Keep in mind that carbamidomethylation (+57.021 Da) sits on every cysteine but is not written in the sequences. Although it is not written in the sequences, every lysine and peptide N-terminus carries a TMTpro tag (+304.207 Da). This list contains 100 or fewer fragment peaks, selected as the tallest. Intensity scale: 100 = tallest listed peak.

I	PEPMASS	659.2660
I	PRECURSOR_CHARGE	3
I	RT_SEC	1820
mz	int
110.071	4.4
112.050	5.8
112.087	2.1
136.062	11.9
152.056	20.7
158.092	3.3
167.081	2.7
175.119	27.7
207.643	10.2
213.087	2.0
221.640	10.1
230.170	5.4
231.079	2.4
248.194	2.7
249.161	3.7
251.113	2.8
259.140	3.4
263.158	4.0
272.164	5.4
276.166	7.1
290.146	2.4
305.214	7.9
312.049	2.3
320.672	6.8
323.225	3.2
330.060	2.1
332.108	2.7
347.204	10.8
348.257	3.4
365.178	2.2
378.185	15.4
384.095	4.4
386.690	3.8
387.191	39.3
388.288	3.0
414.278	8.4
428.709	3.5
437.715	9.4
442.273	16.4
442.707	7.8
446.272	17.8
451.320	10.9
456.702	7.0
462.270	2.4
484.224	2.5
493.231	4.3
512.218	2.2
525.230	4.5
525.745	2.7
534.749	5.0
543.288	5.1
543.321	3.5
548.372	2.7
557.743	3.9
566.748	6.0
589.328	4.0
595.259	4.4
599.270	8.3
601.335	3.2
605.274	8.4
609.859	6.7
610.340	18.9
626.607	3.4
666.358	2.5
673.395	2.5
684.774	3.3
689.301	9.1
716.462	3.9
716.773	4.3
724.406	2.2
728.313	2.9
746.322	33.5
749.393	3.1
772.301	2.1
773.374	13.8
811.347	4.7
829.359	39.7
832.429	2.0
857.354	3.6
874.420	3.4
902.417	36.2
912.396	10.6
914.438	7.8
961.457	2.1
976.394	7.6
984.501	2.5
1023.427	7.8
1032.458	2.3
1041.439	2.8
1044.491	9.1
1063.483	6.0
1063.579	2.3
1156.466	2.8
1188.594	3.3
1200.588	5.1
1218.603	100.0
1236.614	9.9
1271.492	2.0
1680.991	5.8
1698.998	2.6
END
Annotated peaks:
175.119  y1
276.166  y2
347.204  y3
446.272  y4
689.301  y5
746.322  y6
442.273  b1
221.640  b1++
543.321  b2
272.164  b2++
773.374  b4
387.191  b4++
902.417  b5
525.230  b6++
158.092  y1-NH3
259.140  y2-NH3
728.313  y6-H2O
829.359  y7-H3PO4
976.394  y8-H3PO4
263.158  b2-H2O++
320.672  b3-H2O++
378.185  b4-H2O++
442.707  b5-H2O++
566.748  b7-H3PO4++
595.259  b8-H3PO4++
716.773  b9-H3PO4++
414.278  a1
874.420  a5
626.607  prec-H3PO4+++
332.108  internal TDD
110.071  Imm-H
112.087  Imm-R-NH3
305.214  whole tag
Putative peptide: HTDDEM[Oxidation]T[Phospho]GY[Phospho]VATR
Conf.: 99%
Modifications: oxidation on M6, phosphorylation on T7 and phosphorylation on Y9
Precursor error: +0.3 ppm
Backbone bonds with an ion: 11 of 12
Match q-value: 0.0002
From protein: Mitogen-activated protein kinase 14 (Mapk14, P47811)
Organism: Mus musculus

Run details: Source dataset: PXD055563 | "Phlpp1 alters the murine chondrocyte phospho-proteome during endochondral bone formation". The specimen is from Mus musculus. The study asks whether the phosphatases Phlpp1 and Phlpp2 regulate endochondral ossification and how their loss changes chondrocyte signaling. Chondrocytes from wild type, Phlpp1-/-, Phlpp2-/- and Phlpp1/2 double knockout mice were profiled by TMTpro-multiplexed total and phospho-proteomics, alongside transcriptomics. Sample details: material: chondrocytes; extract: phosphopeptide enriched (Fe-NTA); fraction: 08. The proteins underwent trypsin digestion. Instrument used: Orbitrap Fusion Lumos.